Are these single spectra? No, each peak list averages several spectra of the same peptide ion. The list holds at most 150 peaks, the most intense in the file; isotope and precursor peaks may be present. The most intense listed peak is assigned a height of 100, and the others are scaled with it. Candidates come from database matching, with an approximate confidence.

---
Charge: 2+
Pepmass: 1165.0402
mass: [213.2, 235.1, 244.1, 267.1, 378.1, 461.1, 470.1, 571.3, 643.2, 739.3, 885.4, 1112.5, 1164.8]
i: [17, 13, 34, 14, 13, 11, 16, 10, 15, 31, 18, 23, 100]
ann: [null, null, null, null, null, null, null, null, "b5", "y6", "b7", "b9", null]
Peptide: HQFETIEQVVEHIQSFDQD - 60% or something unlisted - 40%

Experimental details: The analysed material came from Zea mays. Fragmentation mode: HCD. Fragments were measured at unit resolution, so match them within 0.5 m/z.